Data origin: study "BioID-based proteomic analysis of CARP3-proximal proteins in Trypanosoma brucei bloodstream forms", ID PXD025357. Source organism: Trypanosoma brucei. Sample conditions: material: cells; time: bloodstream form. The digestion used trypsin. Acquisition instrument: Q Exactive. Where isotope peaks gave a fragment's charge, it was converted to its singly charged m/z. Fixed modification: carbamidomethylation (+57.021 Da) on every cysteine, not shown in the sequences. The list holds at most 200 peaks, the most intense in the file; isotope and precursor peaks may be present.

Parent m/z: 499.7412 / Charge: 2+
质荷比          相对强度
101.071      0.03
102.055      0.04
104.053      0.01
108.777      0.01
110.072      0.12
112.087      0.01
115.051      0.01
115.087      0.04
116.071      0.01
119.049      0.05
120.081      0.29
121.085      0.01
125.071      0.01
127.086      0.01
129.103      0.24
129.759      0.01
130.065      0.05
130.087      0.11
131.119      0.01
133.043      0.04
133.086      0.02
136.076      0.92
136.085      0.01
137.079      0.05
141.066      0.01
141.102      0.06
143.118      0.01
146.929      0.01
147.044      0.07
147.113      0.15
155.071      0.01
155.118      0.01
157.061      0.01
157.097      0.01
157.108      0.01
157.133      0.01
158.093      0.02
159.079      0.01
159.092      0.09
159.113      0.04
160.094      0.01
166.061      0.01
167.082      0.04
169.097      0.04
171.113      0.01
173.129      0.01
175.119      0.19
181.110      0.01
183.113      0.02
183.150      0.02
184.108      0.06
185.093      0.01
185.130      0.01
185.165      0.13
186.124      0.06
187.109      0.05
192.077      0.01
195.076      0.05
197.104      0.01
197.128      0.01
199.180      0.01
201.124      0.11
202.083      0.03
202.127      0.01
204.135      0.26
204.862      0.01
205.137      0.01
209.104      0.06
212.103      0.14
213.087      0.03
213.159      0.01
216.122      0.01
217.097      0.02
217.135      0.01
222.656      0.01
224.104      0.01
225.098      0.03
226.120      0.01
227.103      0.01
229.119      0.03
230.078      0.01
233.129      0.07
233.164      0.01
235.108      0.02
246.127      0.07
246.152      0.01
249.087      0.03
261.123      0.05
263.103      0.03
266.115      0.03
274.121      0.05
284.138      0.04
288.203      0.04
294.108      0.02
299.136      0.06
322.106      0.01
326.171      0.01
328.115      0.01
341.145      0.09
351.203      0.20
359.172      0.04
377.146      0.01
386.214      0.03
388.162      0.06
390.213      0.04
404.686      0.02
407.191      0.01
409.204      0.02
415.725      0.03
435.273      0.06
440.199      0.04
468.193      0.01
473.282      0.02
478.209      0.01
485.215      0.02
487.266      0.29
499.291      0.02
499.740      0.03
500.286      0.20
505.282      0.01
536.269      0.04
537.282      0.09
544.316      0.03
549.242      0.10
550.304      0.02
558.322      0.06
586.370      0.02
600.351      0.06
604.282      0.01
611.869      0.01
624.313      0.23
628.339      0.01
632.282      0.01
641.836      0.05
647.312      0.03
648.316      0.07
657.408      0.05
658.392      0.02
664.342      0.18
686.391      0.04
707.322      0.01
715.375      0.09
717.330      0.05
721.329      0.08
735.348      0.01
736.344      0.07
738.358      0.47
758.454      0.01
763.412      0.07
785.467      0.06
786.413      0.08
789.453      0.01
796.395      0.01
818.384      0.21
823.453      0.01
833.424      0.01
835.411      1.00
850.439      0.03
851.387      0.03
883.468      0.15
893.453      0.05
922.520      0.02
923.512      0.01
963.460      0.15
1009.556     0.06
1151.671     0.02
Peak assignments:
| m/z | ion |
|---|---|
| 835.411 | y(7) |
| 136.076 | imm(Y) |
| 738.358 | y(6) |
| 120.081 | imm(F) |
| 204.135 | y(2) |
| 129.103 | y(1)-H2O |
| 624.313 | y(5) |
| 818.384 | y(7)-NH3 |
| 351.203 | y(3) |
| 147.113 | y(1) |
| 212.103 | internal-PN |
| 130.087 | y(1)-NH3 |
| 159.092 | imm(W) |
| 537.282 | y(4) |
| 721.329 | y(6)-NH3 |
| 233.129 | a(2) |
| 299.136 | internal-PNS |
| 184.108 | internal-PN-CO |
| 388.162 | internal-NSW |
| 186.124 | y(2)-H2O |
| 274.121 | internal-SW |
| 261.123 | b(2) |
| 187.109 | y(2)-NH3 |
| 137.079 | imm(Y) M+1 |
| 499.740 | parent(2+) |
| 202.083 | internal-NS |
| 409.204 | y(7)-H2O(2+) |
| 485.215 | internal-PNSW |
| 205.137 | y(2) M+1 |
| 632.282 | internal-PNSWF |
| 478.209 | internal-SWFG |
| 121.085 | imm(F) M+1 |
| 160.094 | imm(W) M+1 |
Proposed peptide: YPNSWFGK
Est. probability: 99%
Other contenders: none
Mods: none | Calculated mass: 997.4658 Da | Precursor mass error: +2.1 ppm | Intensity explained: 52% | Backbone bonds with an ion: 7 of 7 | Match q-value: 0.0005 | Order not shown by the fragments: none